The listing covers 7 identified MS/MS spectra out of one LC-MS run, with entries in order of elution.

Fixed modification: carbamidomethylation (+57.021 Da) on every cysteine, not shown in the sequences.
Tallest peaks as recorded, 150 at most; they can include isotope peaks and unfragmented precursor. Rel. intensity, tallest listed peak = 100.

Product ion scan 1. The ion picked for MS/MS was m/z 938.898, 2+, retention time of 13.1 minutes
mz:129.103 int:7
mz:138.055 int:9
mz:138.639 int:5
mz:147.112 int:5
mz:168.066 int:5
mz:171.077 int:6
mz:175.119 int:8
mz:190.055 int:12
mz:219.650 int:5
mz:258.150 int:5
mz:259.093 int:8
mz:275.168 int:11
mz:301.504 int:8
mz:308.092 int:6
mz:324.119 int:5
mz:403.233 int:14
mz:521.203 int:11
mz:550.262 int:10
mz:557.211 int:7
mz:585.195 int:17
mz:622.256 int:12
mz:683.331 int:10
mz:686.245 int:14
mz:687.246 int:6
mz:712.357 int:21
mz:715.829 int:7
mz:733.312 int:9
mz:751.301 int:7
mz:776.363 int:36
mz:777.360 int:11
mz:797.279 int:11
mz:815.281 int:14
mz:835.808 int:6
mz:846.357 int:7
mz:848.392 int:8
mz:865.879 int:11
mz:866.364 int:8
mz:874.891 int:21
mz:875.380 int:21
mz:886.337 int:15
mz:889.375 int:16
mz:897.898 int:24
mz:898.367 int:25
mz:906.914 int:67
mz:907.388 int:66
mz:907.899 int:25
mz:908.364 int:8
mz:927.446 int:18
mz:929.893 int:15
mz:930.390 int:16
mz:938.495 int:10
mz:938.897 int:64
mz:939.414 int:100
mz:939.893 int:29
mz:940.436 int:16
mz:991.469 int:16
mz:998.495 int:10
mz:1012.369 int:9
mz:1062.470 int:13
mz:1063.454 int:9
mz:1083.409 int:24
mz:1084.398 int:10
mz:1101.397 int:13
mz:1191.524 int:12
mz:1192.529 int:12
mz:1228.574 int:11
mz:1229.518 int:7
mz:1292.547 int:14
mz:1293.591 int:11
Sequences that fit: {"[Acetyl]-M[Oxidation]EEHTEAGSAPEM[Oxidation]GAQK": "99%"}
Explained intensity: 35% | Cleavages seen: 10 of 16 | Precursor neutral mass: 1875.781 Da
Peak identities: 147.112 -> y1, 275.168 -> y2, 403.233 -> y4, 550.262 -> y5, 776.363 -> y7, 991.469 -> y10, 1062.470 -> y11, 1191.524 -> y12, 1292.547 -> y13, 190.055 -> b1, 585.195 -> b4, 686.245 -> b5, 815.281 -> b6, 886.337 -> b7, 1101.397 -> b10, 129.103 -> y1-H2O, 258.150 -> y2-NH3, 712.357 -> y7-CH4SO, 927.446 -> y10-CH4SO, 1228.574 -> y13-CH4SO, 797.279 -> b6-H2O, 1012.369 -> b9-H2O, 1083.409 -> b10-H2O, 929.893 -> precursor-H2O^2, 687.246 -> b5 iso1, 777.360 -> y7 iso1, 930.390 -> precursor-H2O^2 iso1, 1192.529 -> y12 iso1

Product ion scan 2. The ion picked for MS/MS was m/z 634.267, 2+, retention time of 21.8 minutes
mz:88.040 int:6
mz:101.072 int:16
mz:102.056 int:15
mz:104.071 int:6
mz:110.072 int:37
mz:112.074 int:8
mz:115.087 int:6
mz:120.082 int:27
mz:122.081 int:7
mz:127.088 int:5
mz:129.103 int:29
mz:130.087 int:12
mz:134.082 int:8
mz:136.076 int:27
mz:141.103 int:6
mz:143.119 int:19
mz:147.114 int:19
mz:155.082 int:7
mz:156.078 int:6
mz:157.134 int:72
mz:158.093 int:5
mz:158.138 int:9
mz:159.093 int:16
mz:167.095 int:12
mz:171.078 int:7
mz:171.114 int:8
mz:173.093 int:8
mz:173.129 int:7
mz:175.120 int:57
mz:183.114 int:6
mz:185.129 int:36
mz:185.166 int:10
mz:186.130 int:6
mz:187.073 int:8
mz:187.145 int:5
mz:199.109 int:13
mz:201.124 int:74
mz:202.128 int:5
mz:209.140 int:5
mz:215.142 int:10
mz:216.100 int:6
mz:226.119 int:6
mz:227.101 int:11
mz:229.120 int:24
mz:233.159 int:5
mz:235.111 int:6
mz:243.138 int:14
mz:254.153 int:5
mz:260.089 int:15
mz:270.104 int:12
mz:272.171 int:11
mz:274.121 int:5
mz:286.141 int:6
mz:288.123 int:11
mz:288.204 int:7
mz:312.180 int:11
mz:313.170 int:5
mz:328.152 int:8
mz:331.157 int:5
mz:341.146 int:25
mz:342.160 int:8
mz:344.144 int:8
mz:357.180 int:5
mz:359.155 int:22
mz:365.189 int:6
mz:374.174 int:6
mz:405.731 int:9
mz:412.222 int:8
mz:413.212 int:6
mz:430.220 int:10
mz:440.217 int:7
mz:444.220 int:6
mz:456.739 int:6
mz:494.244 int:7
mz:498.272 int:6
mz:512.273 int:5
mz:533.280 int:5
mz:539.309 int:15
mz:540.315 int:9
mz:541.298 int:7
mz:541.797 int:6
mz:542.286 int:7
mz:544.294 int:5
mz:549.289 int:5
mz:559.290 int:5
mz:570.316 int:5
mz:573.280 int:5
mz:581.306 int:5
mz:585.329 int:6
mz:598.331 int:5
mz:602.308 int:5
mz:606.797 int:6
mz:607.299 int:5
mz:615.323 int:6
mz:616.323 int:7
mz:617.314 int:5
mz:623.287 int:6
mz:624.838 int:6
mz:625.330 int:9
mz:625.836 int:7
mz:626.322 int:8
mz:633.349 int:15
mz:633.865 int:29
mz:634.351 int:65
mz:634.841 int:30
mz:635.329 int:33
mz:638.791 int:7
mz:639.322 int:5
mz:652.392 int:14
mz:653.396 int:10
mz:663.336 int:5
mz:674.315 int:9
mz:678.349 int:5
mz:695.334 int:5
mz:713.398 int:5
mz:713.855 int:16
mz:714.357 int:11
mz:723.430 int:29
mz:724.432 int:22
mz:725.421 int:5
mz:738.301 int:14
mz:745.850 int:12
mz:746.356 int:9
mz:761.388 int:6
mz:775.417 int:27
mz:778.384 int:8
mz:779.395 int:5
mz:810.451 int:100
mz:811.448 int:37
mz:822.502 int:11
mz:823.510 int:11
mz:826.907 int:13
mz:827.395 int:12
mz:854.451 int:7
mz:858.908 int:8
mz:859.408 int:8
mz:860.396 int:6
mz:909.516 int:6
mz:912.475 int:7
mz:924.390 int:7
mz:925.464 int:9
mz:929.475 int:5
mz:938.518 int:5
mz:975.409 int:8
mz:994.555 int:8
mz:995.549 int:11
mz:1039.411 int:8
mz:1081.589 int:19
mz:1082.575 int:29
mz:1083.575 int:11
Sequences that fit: {"DLDWDEEM[Oxidation]AK": "90%"}
Explained intensity: 13% | Cleavages seen: 5 of 9 | Precursor neutral mass: 1266.519 Da
Peak identities: 147.114 -> y1, 365.189 -> y3, 738.301 -> y6, 924.390 -> y7, 1039.411 -> y8, 229.120 -> b2, 344.144 -> b3, 129.103 -> y1-H2O, 130.087 -> y1-NH3, 975.409 -> y8-CH4SO, 88.040 -> a1, 201.124 -> a2, 102.056 -> immonium E, 159.093 -> immonium W, 202.128 -> a2 iso1
Apparently also in the isolation window: ALSGDVALNIHR, 2+, precursor 633.36. Ions: 175.120 -> y1, 185.129 -> b2, 312.180 -> y2, 539.309 -> y4, 652.392 -> y5, 723.430 -> y6, 822.502 -> y7, 994.555 -> y9, 1081.589 -> y10

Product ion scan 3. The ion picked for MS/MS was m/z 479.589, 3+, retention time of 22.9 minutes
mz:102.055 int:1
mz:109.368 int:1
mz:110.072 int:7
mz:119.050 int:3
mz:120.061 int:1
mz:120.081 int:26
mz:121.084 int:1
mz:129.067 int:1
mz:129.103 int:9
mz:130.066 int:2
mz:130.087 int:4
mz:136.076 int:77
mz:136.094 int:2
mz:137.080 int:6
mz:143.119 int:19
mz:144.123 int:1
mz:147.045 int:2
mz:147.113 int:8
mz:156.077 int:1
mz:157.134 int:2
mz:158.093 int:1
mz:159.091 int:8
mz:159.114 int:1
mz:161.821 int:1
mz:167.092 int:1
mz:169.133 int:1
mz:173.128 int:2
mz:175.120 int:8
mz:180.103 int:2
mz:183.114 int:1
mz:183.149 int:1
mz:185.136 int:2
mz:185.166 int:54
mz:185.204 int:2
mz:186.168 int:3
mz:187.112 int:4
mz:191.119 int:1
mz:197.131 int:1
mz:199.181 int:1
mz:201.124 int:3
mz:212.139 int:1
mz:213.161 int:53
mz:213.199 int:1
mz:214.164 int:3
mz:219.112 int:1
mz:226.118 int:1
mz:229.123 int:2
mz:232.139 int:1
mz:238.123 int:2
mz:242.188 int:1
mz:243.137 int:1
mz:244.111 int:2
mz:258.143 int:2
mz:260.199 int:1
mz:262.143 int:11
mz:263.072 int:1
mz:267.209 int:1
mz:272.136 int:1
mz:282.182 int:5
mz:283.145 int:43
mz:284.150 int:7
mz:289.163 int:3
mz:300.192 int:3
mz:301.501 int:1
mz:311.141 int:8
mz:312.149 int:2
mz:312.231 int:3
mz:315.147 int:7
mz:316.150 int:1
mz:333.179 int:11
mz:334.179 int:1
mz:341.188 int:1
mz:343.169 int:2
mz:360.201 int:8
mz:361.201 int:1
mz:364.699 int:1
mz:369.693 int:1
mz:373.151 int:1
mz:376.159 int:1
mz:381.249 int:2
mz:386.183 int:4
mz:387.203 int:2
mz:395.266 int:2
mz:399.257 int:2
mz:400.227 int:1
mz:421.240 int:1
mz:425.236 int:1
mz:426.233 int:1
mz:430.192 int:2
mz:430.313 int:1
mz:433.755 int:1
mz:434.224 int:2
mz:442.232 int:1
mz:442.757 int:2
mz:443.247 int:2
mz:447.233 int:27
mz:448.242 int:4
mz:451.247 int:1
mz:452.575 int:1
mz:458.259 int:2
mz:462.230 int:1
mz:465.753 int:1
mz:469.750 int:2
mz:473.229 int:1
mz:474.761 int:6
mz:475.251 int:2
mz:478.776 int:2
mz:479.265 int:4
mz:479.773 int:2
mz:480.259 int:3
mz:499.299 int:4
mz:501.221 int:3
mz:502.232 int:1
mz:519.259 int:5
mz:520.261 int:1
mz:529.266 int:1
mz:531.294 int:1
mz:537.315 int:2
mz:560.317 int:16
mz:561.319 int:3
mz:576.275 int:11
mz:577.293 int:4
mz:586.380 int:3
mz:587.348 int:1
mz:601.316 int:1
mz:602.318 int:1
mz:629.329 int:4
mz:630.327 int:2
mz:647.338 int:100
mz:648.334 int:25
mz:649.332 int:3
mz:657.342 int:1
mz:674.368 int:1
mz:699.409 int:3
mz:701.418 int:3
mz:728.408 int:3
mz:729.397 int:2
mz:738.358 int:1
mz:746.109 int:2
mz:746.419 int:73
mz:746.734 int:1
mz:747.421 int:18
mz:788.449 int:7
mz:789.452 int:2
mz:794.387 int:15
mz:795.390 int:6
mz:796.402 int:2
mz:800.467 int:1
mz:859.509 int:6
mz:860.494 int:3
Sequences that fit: {"M[Oxidation]DLLPLHM[Oxidation]GLHK": "90%"}
Explained intensity: 5% | Cleavages seen: 8 of 11 | Precursor neutral mass: 1435.745 Da
Peak identities: 147.113 -> y1, 601.316 -> y5, 369.693 -> y6^2, 426.233 -> y7^2, 474.761 -> y8^2, 263.072 -> b2, 376.159 -> b3, 577.293 -> b10^2, 129.103 -> y1-H2O, 130.087 -> y1-NH3, 537.315 -> y5-CH4SO, 442.757 -> y8-CH4SO^2, 110.072 -> immonium H
Apparently also in the isolation window: VLVSLSAGGR, 2+, precursor 479.79. Ions: 175.120 -> y1, 213.161 -> b2, 232.139 -> y2, 289.163 -> y3, 312.231 -> b3, 360.201 -> y4, 447.233 -> y5, 560.317 -> y6, 746.419 -> y8, 859.509 -> y9

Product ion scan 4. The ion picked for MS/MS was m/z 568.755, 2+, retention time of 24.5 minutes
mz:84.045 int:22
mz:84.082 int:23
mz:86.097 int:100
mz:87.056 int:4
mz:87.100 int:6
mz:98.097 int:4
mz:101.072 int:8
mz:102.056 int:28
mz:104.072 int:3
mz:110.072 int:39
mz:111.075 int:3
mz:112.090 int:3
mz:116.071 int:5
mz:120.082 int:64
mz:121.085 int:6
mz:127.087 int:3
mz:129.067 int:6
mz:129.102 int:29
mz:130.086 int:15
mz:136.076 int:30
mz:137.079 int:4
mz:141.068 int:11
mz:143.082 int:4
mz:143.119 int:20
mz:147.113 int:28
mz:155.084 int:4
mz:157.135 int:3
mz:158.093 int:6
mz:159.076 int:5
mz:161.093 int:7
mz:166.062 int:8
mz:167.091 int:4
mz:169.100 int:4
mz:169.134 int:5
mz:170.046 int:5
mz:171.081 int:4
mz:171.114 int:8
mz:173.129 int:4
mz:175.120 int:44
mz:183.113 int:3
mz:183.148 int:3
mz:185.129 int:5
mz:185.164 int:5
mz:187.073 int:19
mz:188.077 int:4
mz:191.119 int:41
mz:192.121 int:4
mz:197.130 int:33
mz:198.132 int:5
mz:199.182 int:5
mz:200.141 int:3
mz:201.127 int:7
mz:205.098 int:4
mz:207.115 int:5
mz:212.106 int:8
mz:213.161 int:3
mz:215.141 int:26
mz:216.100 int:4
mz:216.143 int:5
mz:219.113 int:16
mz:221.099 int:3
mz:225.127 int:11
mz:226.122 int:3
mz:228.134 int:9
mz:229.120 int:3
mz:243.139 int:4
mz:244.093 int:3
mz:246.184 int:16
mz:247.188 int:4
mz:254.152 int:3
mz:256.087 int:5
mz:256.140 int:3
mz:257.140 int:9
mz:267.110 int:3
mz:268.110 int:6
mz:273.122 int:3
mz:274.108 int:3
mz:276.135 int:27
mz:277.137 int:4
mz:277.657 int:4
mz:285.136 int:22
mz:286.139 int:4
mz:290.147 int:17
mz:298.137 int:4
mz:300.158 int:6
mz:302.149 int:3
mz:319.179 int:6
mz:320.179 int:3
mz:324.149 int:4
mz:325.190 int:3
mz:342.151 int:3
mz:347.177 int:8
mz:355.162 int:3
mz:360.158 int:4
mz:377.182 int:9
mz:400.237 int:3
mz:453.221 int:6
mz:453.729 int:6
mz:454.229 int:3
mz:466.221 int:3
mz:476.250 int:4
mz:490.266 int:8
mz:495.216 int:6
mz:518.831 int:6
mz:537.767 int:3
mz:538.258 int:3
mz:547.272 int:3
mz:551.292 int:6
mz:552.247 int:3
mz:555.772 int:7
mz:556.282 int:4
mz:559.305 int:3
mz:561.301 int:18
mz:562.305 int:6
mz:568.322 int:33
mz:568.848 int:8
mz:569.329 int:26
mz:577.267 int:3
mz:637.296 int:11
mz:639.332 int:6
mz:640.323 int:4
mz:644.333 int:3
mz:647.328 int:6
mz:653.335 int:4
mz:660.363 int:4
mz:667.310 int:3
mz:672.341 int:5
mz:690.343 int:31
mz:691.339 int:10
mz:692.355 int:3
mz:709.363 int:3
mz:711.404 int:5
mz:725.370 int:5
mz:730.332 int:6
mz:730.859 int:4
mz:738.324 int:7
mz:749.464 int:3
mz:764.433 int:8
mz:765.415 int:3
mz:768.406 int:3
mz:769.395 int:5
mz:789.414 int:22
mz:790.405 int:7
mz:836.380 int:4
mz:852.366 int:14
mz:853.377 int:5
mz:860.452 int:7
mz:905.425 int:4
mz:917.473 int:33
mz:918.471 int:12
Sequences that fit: {"FHNWFDDR": "98%"}
Explained intensity: 18% | Cleavages seen: 6 of 7 | Precursor neutral mass: 1135.495 Da
Peak identities: 175.120 -> y1, 290.147 -> y2, 552.247 -> y4, 738.324 -> y5, 852.366 -> y6, 495.216 -> y7^2, 285.136 -> b2, 158.093 -> y1-NH3, 273.122 -> y2-NH3, 268.110 -> y4-NH3^2, 257.140 -> a2, 87.056 -> immonium N, 110.072 -> immonium H, 120.082 -> immonium F, 111.075 -> immonium H iso1, 121.085 -> immonium F iso1, 286.139 -> b2 iso1, 853.377 -> y6 iso1

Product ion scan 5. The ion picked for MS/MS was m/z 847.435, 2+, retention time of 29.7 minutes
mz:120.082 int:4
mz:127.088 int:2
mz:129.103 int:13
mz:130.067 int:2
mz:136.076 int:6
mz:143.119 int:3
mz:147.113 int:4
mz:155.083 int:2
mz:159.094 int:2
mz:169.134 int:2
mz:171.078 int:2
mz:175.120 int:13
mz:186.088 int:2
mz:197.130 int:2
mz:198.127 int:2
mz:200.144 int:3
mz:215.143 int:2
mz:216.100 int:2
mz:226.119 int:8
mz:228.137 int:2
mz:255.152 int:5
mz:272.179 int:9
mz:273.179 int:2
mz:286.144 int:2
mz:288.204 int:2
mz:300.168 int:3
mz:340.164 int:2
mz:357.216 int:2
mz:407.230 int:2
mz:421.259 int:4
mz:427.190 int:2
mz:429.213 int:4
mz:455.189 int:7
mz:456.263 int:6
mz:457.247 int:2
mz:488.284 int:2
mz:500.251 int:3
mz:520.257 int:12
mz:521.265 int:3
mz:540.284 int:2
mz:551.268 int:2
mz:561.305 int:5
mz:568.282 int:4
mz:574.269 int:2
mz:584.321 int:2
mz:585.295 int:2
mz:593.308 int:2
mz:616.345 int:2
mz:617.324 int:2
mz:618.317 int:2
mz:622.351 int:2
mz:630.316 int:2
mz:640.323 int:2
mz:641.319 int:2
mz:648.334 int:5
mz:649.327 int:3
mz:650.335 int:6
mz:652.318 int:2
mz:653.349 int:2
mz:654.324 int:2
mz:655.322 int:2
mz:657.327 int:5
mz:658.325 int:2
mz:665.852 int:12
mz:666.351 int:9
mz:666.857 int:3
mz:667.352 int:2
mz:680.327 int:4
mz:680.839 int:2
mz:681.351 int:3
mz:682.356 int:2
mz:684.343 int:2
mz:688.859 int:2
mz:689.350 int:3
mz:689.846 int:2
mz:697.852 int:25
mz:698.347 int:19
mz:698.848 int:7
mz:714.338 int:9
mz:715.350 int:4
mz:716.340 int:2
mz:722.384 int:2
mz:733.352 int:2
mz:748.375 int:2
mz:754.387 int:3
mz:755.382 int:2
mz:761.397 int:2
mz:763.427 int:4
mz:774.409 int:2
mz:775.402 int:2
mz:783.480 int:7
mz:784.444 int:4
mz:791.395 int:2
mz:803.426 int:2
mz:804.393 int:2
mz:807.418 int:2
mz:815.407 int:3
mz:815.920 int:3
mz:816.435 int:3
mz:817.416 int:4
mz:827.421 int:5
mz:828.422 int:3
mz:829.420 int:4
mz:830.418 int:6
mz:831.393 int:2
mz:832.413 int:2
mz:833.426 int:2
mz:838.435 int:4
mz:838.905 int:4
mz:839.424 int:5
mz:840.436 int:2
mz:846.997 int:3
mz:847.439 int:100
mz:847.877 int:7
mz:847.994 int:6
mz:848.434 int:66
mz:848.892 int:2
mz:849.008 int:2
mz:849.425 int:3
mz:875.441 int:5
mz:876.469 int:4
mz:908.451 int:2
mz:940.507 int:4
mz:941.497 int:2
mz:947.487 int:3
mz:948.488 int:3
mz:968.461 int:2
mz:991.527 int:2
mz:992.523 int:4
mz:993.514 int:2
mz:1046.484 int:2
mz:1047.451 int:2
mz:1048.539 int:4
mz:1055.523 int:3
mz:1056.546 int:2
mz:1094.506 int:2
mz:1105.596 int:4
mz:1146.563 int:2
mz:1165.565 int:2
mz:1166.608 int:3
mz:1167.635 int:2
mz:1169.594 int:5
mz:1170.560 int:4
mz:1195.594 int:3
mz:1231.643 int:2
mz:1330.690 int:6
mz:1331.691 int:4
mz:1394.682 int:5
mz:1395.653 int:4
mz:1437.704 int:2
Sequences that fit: {"WLPQNDLLGHPM[Oxidation]TR": "99%"}
Explained intensity: 25% | Cleavages seen: 11 of 13 | Precursor neutral mass: 1692.855 Da
Peak identities: 175.120 -> y1, 520.257 -> y4, 657.327 -> y5, 714.338 -> y6, 827.421 -> y7, 940.507 -> y8, 1055.523 -> y9, 1169.594 -> y10, 585.295 -> y10^2, 649.327 -> y11^2, 1394.682 -> y12, 697.852 -> y12^2, 754.387 -> y13^2, 300.168 -> b2, 763.427 -> y7-CH4SO, 617.324 -> y11-CH4SO^2, 640.323 -> y11-H2O^2, 1330.690 -> y12-CH4SO, 665.852 -> y12-CH4SO^2, 849.425 -> b7-H2O, 272.179 -> a2, 838.435 -> precursor-H2O^2, 838.905 -> precursor-NH3^2, 340.164 -> int. PQN, 421.259 -> int. LLGH, 455.189 -> int. PQND, 159.094 -> immonium W, 658.325 -> y5 iso1, 666.351 -> y12-CH4SO^2 iso1, 666.857 -> y12-CH4SO^2 iso2, 828.422 -> y7 iso1, 1331.691 -> y12-CH4SO iso1

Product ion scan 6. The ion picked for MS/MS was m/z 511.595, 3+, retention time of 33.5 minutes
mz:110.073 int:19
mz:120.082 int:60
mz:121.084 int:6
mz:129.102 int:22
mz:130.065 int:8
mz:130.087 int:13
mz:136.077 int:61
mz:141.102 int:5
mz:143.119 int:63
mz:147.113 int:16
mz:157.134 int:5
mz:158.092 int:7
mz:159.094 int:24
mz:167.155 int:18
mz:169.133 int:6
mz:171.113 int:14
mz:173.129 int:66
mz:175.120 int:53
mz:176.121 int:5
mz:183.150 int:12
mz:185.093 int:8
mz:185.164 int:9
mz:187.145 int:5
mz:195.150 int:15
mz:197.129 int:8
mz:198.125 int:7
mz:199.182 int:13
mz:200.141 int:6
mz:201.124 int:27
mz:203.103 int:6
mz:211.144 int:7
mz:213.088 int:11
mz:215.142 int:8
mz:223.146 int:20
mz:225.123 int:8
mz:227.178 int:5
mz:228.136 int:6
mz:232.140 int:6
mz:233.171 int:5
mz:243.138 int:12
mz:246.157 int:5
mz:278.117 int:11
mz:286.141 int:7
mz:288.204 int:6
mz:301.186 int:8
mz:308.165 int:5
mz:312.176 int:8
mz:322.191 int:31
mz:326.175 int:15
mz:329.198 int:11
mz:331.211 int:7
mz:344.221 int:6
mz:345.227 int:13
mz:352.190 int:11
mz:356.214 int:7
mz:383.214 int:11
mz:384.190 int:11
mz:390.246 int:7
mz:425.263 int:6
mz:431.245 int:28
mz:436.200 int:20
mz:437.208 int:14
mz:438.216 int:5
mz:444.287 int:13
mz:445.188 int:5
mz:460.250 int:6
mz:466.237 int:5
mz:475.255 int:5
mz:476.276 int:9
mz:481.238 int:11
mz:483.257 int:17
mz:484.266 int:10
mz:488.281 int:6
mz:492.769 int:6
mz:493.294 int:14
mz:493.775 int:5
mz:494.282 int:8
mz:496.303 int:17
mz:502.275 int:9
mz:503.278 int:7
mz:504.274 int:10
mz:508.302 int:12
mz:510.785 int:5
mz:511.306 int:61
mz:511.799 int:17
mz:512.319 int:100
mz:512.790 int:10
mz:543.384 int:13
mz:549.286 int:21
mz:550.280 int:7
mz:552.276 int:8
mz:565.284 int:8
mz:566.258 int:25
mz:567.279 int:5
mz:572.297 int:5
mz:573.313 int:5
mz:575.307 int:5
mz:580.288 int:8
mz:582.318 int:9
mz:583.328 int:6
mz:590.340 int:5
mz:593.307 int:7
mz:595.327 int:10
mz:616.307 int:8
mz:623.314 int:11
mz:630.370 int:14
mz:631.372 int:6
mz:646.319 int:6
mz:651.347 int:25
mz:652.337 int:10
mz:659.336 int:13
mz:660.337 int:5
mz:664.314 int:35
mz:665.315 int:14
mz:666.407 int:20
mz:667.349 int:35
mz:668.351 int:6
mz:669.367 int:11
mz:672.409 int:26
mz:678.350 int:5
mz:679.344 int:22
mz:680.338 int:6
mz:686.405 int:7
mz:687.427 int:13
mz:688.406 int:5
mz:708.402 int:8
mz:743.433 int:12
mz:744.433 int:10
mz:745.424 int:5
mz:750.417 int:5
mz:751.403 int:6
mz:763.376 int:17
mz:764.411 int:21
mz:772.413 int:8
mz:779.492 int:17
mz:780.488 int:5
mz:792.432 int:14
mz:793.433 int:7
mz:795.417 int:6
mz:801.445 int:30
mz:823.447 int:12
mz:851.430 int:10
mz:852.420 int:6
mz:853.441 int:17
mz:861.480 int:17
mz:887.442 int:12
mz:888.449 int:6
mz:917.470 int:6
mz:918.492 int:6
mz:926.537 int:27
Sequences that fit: {"SLTGTWDLSM[Oxidation]LHR": "99%"}
Explained intensity: 15% | Cleavages seen: 10 of 12 | Precursor neutral mass: 1531.763 Da
Peak identities: 175.120 -> y1, 312.176 -> y2, 425.263 -> y3, 572.297 -> y4, 659.336 -> y5, 772.413 -> y6, 887.442 -> y7, 616.307 -> y10^2, 201.124 -> b2, 460.250 -> b5, 646.319 -> b6, 158.092 -> y1-NH3, 508.302 -> y4-CH4SO, 823.447 -> y7-CH4SO, 173.129 -> a2, 110.073 -> immonium H, 159.094 -> immonium W, 176.121 -> y1 iso1, 660.337 -> y5 iso1, 888.449 -> y7 iso1
Apparently also in the isolation window: VPTANVSVVDLTCR, 3+, precursor 510.94. Ions: 197.129 -> b2, 436.200 -> y3, 483.257 -> b5, 549.286 -> y4, 664.314 -> y5, 763.376 -> y6

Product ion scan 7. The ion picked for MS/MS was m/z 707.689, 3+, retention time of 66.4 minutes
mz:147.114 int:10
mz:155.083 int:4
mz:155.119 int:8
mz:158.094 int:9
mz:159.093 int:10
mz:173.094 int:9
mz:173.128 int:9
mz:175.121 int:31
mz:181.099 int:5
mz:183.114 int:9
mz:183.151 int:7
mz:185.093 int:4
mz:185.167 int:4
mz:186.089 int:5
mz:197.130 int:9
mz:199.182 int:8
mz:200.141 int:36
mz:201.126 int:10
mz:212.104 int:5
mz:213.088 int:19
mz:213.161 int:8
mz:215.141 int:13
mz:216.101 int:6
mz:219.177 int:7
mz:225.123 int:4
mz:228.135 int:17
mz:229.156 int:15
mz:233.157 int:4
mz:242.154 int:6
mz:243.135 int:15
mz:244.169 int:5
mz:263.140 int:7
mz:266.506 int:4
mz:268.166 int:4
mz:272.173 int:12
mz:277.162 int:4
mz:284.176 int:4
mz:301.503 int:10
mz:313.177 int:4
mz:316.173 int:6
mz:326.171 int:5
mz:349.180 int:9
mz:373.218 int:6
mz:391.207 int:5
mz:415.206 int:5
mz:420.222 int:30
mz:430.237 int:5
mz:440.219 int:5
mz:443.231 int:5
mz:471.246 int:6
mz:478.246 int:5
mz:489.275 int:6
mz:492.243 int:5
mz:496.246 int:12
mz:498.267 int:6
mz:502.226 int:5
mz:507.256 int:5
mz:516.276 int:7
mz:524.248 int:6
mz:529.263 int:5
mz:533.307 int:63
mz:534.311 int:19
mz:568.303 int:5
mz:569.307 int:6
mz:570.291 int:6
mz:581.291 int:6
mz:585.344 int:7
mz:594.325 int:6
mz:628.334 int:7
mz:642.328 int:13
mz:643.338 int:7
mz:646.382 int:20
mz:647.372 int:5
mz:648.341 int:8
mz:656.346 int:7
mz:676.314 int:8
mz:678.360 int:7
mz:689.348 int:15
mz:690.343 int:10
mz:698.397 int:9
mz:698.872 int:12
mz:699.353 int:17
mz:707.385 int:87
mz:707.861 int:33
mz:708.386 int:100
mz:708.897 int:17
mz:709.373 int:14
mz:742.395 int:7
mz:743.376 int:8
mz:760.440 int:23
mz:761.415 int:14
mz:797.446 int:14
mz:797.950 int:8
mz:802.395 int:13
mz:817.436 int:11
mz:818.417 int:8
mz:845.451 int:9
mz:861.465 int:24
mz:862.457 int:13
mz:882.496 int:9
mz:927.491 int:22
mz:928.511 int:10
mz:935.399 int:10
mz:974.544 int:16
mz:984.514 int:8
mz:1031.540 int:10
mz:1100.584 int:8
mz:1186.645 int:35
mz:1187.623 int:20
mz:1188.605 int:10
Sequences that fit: {"TATCWSLDPDLTNILASSR": "99%"}
Explained intensity: 27% | Cleavages seen: 10 of 18 | Precursor neutral mass: 2120.045 Da
Peak identities: 175.121 -> y1, 349.180 -> y3, 420.222 -> y4, 533.307 -> y5, 646.382 -> y6, 760.440 -> y7, 861.465 -> y8, 974.544 -> y9, 1186.645 -> y11, 173.094 -> b2, 935.399 -> b8, 158.094 -> y1-NH3, 516.276 -> y5-NH3, 642.328 -> y12-H2O^2, 698.872 -> y13-H2O^2, 742.395 -> y14-H2O^2, 155.083 -> b2-H2O, 326.171 -> int. LDP, 159.093 -> immonium W, 534.311 -> y5 iso1

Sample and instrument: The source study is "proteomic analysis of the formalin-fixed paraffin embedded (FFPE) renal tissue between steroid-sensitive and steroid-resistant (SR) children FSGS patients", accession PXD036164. The sample was obtained from Homo sapiens. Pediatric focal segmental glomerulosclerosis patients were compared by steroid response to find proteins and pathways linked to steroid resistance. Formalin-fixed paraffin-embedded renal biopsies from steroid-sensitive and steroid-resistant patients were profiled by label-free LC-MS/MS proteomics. The sample: material: kidney biopsy, formalin-fixed paraffin-embedded; clinical group: focal segmental glomerulosclerosis (children). Proteins were subjected to digestion with trypsin. MS/MS on Q Exactive HF, fragmentation by HCD.